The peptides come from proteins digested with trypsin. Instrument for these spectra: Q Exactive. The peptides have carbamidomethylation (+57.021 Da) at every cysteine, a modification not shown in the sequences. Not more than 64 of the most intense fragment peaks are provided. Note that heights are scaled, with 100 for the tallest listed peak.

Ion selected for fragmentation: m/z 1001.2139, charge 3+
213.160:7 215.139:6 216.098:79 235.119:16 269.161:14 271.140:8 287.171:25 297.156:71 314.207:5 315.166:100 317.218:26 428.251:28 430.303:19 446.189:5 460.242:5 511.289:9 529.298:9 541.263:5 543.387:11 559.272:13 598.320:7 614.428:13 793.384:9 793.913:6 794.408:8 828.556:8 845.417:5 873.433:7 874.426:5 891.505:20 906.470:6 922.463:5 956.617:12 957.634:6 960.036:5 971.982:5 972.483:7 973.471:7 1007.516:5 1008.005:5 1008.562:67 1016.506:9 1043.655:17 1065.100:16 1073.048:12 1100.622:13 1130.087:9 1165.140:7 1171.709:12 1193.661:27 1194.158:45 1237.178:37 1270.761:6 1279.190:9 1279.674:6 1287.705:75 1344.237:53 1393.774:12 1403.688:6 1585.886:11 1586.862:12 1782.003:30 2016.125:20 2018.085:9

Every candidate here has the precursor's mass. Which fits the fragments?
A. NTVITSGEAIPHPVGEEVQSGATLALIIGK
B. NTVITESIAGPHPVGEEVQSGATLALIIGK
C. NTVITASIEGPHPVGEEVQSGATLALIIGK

NTVITSGEAIPHPVGEEVQSGATLALIIGK, listed as A. Totals of matched b and y ions: 27 for A, 23 for B and 23 for C.

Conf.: firm, 99%
Peak identities:
- 315.166: b3+
- 216.098: b2+
- 1287.705: y26++
- 297.156: b3-H2O+
- 1008.562: y20++
- 1344.237: y27++
- 1194.158: y24++ iso1
- 1237.178: y25++
- 1782.003: y18+
- 428.251: b4+
- 1193.661: y24++
- 317.218: y3+
- 287.171: a3+
- 891.505: y18++
- 2016.125: y20+
- 430.303: y4+
- 1043.655: y11+
- 235.119: internal PH
- 1065.100: y21++
- 614.428: y6+
- 1100.622: y22++
- 1171.709: y12+
- 1393.774: y28++
- 956.617: y10+
- 1585.886: y16+
- 543.387: y5+
- 511.289: b5-H2O+
- 529.298: b5+
- 1279.190: y26-NH3++
- 828.556: y8+
- 213.160: internal VI
- 873.433: b9+
- 598.320: b6-H2O+
- 1165.140: y23++
- 215.139: internal IT
- 957.634: y10+ iso1
- 1279.674: y26-NH3++ iso1
- 874.426: b9+ iso1
- 960.036: y19++
- 314.207: internal TVI